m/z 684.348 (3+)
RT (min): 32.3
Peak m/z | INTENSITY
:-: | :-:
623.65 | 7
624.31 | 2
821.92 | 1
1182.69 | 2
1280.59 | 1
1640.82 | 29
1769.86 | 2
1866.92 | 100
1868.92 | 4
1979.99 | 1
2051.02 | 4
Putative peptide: ALPEPDMDSGLHVASAVITK (strong, 90%)
Protein: NADH-cytochrome b5 reductase (PDIGIT_LOCUS12754, A0A9W4UMU0) | Protein positions: 111-130 | Organism: Periconia digitata | Specificity: one end was not made by the enzyme | Residues whose order the peaks leave open: P5-D8, S9-K20
Marked peaks: 1182.69 [y12], 1640.82 [y16], 1769.86 [y17], 1866.92 [y18], 1979.99 [y19], 2051.02 [precursor]

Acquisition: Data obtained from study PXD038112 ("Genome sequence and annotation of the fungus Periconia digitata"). The specimen is from Periconia digitata. Sample details: strain: Y3 (CNCM I-4278); material: mycelium. The digesting enzyme was trypsin. MS instrument: timsTOF Pro.